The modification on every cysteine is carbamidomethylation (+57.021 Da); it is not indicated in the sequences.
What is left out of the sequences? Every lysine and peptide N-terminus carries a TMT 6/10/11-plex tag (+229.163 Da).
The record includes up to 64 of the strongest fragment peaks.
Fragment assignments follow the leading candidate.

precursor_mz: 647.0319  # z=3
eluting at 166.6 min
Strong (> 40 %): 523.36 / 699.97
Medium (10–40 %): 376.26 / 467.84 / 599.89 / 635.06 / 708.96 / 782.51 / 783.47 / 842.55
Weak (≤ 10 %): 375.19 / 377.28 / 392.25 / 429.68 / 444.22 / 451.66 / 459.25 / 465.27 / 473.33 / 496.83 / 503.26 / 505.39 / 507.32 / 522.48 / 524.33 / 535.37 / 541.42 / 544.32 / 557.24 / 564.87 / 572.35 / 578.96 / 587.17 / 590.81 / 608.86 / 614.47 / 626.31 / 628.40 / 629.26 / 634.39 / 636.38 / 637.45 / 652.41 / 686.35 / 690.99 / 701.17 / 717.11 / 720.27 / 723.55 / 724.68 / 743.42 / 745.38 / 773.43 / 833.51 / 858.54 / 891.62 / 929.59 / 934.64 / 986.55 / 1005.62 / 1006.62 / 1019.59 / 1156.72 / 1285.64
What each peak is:
376.26: y1
523.36: y2
636.38: y3
723.55: y4
743.42: b5
842.55: b6
929.59: b7
465.27: b7(2+)
986.55: b8
544.32: b9(2+)
608.86: b10(2+)
652.41: b11(2+)
708.96: b12(2+)
782.51: b13(2+)
505.39: y2-H2O
496.83: y7-H2O(2+)
626.31: b4-H2O
535.37: b9-H2O(2+)
599.89: b10-H2O(2+)
1285.64: b11-H2O
699.97: b12-H2O(2+)
773.43: b13-H2O(2+)
444.22: a2
377.28: y1 isotope
524.33: y2 isotope
724.68: y4 isotope
Suggested sequence: LEGDVVSGTESLFK [99%]
Mods: only the fixed ones | Monoisotopic mass: 1938.0716 Da | Intensity explained: 70% | Bond coverage: 9 of 13 | From protein: Zinc finger protein 142 (ZNF142, P52746) | Protein's organism: Homo sapiens

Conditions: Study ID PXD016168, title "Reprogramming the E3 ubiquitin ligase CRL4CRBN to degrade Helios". Species of origin: Homo sapiens. Proteins were proteolysed with trypsin. Setup: Orbitrap Fusion Lumos, CID. Fragment tolerance: 0.5 m/z.